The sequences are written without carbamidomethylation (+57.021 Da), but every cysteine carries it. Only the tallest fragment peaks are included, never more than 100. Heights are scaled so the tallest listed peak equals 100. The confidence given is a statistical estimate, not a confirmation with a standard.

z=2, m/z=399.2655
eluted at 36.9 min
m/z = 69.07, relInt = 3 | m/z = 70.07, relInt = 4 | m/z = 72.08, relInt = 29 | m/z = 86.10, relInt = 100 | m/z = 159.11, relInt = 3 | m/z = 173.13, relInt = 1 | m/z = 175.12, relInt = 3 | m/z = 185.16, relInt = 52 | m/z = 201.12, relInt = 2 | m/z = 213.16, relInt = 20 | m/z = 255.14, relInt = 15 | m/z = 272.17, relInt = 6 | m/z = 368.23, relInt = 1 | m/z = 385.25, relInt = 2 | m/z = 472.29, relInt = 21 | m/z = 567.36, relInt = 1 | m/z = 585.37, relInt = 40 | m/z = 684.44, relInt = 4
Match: IVISLPR
Match probability: 0.99
Monoisotopic mass: 796.5171 Da
Error: -0.8 ppm
Intensity explained: 98%
Protein: Large ribosomal subunit protein uL5 (rplE, P56033)
Protein positions: 104-110
Organism: Helicobacter pylori
Neutral mass: 796.516 Da
Termini: one end was not made by the enzyme
Peaks accounted for: Imm-L/I (86.10), a2 (185.16), y5 (585.37), Imm-V (72.08), y4 (472.29), b2 (213.16), y2-NH3 (255.14), y2 (272.17), y6 (684.44), Imm-P (70.07), y1 (175.12), y3 (385.25), IS internal (201.12), y3-NH3 (368.23), y5-H2O (567.36), IS-CO internal (173.13)

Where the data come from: Proteolysis: trypsin.